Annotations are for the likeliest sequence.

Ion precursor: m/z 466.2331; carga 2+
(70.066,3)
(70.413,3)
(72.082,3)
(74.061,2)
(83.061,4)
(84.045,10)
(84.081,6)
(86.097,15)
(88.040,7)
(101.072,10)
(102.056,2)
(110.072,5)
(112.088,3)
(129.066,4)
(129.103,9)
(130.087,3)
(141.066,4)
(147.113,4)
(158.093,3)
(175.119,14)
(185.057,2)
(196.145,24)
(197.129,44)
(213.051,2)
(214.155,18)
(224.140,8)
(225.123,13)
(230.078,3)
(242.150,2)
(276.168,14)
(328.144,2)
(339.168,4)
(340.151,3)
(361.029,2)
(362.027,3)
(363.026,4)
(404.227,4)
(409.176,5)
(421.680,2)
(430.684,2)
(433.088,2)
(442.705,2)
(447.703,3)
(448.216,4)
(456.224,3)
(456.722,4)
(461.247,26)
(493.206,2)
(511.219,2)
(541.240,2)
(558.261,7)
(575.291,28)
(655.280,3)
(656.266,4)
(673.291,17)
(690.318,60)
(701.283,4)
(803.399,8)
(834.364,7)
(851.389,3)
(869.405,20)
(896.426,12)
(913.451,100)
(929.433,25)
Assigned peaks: y1 +R 175.12 | y2 +T 276.17 | y3 +Q 404.23 | y4 +G 461.25 | y5 +N 575.29 | y6 +D 690.32 | y7 +L 803.40 | b2 +QL 242.15 | y1-NH3 158.09 | y5-NH3 558.26 | y6-NH3 673.29 | b2-H2O 224.14 | b2-NH3 225.12 | b3-H2O 339.17 | b3-NH3 340.15 | b5-NH3 511.22 | a1 101.07 | a2 214.16 | DN internal 230.08 | Imm-T 74.06 | Imm-Q-NH3 84.05 | Imm-L/I 86.10 | Imm-D 88.04 | Imm-R-NH3 112.09
Peptide candidates:
1) QLDNGQTR | confident
Elemental formula: C36H62N14O15
Monoisotopic mass: 930.4519 Da
Cleavages seen: 7 of 7
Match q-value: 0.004
Organism: Enterobacter cloacae
Precursor neutral mass: 930.452 Da
Residues the ladder does not order: none

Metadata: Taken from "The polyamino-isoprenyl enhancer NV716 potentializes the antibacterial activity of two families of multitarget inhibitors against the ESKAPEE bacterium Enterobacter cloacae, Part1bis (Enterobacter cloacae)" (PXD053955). Species of origin: Enterobacter cloacae. Experimental condition: strain: ATCC 23355; material: cell lysate; extract: streptavidin enrichment of click-labelled proteins. Cleaved with trypsin. The experiment used Q Exactive Plus as its mass spectrometer. These are deconvoluted peaks, so an ion of higher charge, the precursor included, can appear at its 1+ m/z.